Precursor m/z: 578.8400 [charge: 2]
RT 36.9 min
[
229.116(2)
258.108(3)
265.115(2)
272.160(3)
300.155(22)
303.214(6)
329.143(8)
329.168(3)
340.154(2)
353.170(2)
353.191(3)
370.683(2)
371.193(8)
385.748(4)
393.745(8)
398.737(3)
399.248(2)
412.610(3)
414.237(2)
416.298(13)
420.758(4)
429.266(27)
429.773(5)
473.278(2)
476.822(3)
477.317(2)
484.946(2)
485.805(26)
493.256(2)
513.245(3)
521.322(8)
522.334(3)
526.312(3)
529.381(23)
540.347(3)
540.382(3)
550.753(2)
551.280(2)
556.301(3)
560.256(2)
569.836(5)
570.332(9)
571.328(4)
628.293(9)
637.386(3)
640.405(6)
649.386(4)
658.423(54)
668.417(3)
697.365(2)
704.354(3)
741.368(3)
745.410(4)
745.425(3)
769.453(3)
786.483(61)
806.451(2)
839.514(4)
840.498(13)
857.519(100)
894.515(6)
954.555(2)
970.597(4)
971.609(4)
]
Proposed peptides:
1. DAIAQEILKR (confident)
Modifications: none | Chemical formula: C50H89N15O16 | Calculated monoisotopic mass: 1155.6612 Da | Precursor mass error: +3.7 ppm | Share of listed intensity explained: 77% | Bond coverage: 8 of 9 | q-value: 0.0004 | Precursor neutral mass: 1155.665 Da
Identified fragments: y2 at 303.214, y3 at 416.298, y4 at 529.381, y5 at 658.423, y6 at 786.483, y6++ at 393.745, y7 at 857.519, y7++ at 429.266, y8 at 970.597, y8++ at 485.805, y9++ at 521.322, b3 at 300.155, b4 at 371.193, b6 at 628.293, b7 at 741.368, y6-NH3 at 769.453, y7-H2O at 839.514, y7-NH3 at 840.498, a3 at 272.160, p-H2O++ at 569.836, int QE at 258.108, int AQE at 329.143, y8 isotope at 971.609

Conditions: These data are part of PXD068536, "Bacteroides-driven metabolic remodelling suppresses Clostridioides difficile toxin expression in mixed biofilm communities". Organism of origin: Phocaeicola dorei CL02T00C15. Sample conditions: strain: CL02T00C15; medium: SAB+ broth. The peptides result from digestion with trypsin. The mass spectrometer used for acquisition was timsTOF Pro.